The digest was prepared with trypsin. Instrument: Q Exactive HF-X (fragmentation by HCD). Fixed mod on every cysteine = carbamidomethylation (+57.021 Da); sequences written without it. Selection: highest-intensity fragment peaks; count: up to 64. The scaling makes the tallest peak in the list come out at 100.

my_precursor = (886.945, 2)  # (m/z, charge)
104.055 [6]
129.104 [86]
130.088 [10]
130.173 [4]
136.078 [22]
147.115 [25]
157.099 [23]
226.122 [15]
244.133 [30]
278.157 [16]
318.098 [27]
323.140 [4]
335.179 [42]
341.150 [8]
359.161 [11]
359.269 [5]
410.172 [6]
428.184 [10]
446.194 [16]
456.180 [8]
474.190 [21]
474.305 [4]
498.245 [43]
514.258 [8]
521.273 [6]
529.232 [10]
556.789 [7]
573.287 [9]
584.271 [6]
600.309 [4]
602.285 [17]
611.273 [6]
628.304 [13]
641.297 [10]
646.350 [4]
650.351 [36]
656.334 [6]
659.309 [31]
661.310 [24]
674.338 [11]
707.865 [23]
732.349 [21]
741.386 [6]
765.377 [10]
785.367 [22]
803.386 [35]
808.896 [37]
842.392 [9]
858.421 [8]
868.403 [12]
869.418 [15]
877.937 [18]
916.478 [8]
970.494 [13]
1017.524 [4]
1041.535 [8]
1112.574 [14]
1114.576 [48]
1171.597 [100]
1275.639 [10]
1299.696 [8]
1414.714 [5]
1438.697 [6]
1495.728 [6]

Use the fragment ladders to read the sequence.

Charge 2+ and m/z 886.945 put the neutral mass of the precursor at 1771.875 Da.

y ions read from the C-terminal end; the starting point is water plus a proton (19.018):
y1 147.115: +128.097 = K
y2 278.157: +131.042 = M
y3 335.179: +57.022 = G
y4 498.245: +163.066 = Y
y5 661.310: +163.065 = Y
y6 732.349: +71.039 = A
y7 803.386: +71.037 = A
y8 916.478: +113.092 = L/I
y9 1017.524: +101.046 = T
y10 1114.576: +97.052 = P
y11 1171.597: +57.021 = G
y12 1299.696: +128.099 = K
y13 1414.714: +115.018 = D
Remaining mass between the last y ion and MH+: 358.17 = residues not identified by this step

b-ion series, N-terminus onward, starting at 1.007 (a proton):
b? 157.099: +156.092 = a gap, perhaps R, or G + V
b? 244.133: +87.034 = S
b? 359.161: +115.028 = D
b? 474.190: +115.029 = D
b? 602.285: +128.095 = K
b? 659.309: +57.024 = G
b? 970.494: +311.185 = residues not identified by this step
b? 1041.535: +71.041 = A
b? 1112.574: +71.039 = A
b? 1275.639: +163.065 = Y
b? 1438.697: +163.058 = Y
b? 1495.728: +57.031 = G
From the end of the b ladder to the whole peptide (MH+, less water): 259.14 = a gap, perhaps K + M

Sequence with mass gaps: {156.092}SDDKGPTLAAYYGMK. Leu and Ile weigh the same, so both are written L.

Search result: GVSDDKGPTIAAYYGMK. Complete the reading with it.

156.092 Da is GV, whose residues add up to 156.090.
Whole peptide: calculated 1771.845 Da, measured 1771.875.

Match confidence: firm
Assigned peaks: 104.055 -> Imm-M, 129.104 -> a2, 130.088 -> y1-17, 136.078 -> Imm-Y, 147.115 -> y1, 157.099 -> b2, 226.122 -> b3-18, 244.133 -> b3, 278.157 -> y2, 318.098 -> internal-SDD, 335.179 -> y3, 341.150 -> b4-18, 359.161 -> b4, 446.194 -> a5, 456.180 -> b5-18, 474.190 -> b5, 498.245 -> y4, 521.273 -> b11^2+, 556.789 -> b12^2+, 584.271 -> b6-18, 602.285 -> b6, 641.297 -> b7-18, 650.351 -> y12^2+, 659.309 -> b7, 661.310 -> y5, 707.865 -> y13^2+, 732.349 -> y6, 765.377 -> y14^2+, 803.386 -> y7, 808.896 -> y15^2+, 877.937 -> prec-18^2+, 916.478 -> y8, 970.494 -> b10, 1017.524 -> y9, 1041.535 -> b11, 1112.574 -> b12, 1114.576 -> y10, 1171.597 -> y11, 1275.639 -> b13, 1299.696 -> y12, 1414.714 -> y13, 1438.697 -> b14, 1495.728 -> b15